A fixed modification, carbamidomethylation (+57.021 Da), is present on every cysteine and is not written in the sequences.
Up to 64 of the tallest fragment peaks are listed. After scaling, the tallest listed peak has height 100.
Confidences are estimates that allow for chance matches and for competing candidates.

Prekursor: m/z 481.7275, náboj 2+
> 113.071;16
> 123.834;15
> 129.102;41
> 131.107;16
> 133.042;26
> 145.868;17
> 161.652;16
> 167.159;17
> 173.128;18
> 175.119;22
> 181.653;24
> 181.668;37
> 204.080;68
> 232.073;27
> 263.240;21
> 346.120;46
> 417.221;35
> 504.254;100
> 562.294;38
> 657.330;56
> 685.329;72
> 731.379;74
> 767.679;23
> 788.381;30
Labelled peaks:
* 175.119 = y1 +R
* 417.221 = y4 +GGQ
* 504.254 = y5 +S
* 731.379 = y7 +NL
* 232.073 = b2 +CA
* 346.120 = b3 +N
* 133.042 = a1
* 204.080 = a2
Candidates, best first:
1. CANLSGGQR: confident
Molecular formula: C36H63N15O14S
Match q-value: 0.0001
Precursor neutral mass: 961.440 Da
Residues the ladder does not order: C1-A2, G6-Q8

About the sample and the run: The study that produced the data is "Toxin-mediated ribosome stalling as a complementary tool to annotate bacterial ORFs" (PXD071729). The specimen is from Mycobacterium tuberculosis H37Rv. Protease: trypsin. The experiment used Orbitrap Eclipse as its mass spectrometer.